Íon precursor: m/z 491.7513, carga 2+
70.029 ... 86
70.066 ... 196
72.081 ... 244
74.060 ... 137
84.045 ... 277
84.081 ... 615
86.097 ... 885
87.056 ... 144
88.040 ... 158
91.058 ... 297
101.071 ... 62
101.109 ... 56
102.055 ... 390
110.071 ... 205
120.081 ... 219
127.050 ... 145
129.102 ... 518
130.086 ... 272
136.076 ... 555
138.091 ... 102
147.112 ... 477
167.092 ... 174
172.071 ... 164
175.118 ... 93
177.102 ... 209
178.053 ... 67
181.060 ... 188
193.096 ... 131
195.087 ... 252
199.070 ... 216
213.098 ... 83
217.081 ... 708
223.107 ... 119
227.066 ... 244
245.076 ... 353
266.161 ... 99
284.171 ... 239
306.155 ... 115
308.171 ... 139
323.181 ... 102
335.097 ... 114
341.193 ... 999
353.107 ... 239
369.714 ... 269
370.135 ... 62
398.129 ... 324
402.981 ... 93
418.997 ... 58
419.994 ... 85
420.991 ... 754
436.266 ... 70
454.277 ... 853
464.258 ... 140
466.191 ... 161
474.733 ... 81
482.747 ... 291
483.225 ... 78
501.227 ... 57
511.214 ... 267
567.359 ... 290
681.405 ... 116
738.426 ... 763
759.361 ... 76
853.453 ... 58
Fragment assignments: y_3 (341.193), L/I immonium (86.097), y_4 (454.277), y_7 (738.426), a_2 (217.081), K-NH3 immonium (84.081), y_1-H2O (129.102), y_1 (147.112), a_1 (102.055), b_2 (245.076), b_4-H2O (398.129), precursor-H2O++ (482.747), y_5 (567.359), E-H2O immonium (84.045), y_1-NH3 (130.086), y_7++ (369.714), b_5-H2O (511.214), internal GH (195.087), b_2-H2O (227.066), y_2 (284.171), H immonium (110.071), internal GH-CO (167.092), internal GN (172.071), D immonium (88.040), N immonium (87.056), internal LGH (308.171), y_6 (681.405), y_3-H2O (323.181), y_2-H2O (266.161), y_4-H2O (436.266), y_8 (853.453), K immonium (101.109)
Possible peptides:
1. EDGNILGHK: 99%
Modified residues: none | Mass error: +0.1 ppm | Matched intensity: 67% | Bond coverage: 8 of 8 | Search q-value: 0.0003 | Source protein: Green fluorescent protein (GFP, P42212) | Location: 132-140

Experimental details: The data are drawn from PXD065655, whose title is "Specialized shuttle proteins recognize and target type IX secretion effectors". The biological source of the sample is Flavobacterium johnsoniae. Experimental condition: strain: CJ1827 (streptomycin-resistant derivative of ATCC 17061); material: cell lysate; medium: Casitone Yeast Extract (CYE); extract: anti-GFP co-immunoprecipitation after DSSO cross-linking. Proteins were subjected to digestion with trypsin. Measurements were performed with Q Exactive Plus as the instrument. Peaks come from MaxQuant's processed lists, in which most multiply charged fragments are given as 1+.